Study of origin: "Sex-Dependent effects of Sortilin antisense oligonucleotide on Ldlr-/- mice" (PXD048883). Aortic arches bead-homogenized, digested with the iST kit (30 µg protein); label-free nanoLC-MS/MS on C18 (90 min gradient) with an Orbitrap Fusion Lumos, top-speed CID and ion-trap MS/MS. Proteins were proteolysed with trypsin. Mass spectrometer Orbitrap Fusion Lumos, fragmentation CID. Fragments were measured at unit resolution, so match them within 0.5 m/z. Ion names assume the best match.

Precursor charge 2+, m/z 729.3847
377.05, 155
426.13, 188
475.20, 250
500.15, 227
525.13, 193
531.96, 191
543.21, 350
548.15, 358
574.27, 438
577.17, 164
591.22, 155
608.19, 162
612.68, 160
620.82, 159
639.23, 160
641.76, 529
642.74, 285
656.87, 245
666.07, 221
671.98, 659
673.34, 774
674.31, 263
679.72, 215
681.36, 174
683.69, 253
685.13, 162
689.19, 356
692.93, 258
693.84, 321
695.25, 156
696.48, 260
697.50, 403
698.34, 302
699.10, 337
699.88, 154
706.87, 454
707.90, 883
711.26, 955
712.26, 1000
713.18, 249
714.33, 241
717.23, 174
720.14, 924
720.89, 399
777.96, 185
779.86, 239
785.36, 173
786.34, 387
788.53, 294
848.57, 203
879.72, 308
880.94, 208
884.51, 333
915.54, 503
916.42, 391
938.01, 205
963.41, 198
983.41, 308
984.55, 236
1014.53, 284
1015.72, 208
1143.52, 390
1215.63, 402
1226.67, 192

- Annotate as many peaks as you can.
  475.20 -> y4 | 574.27 -> y5 +V | 673.34 -> y6 +V | 786.34 -> y7 +L | 915.54 -> y8 +E | 1014.53 -> y9 +V | 1143.52 -> y10 +E | 671.98 -> y12 2+ +KA | 543.21 -> b5 | 785.36 -> b7 +EL | 884.51 -> b8 +V | 983.41 -> b9 +V | 1226.67 -> b11 +QD | 426.13 -> b4-H2O | 525.13 -> b5-H2O | 720.14 -> p-H2O 2+ | 674.31 -> y6 13C | 984.55 -> b9 13C | 1015.72 -> y9 13C

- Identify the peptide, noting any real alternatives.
  DKAEVELVVQDGR [very high]

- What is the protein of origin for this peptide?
  Vascular cell adhesion protein 1 (Q544V4), residues 300 to 312.

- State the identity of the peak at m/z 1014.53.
  mz=1014.53; ion=y9; description=the last 9 residues (VELVVQDGR), charge 1+

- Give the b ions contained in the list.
  b5, b7, b8, b9 and b11.

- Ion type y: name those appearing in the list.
  y4, y5, y6, y7, y8, y9, y10 and y12.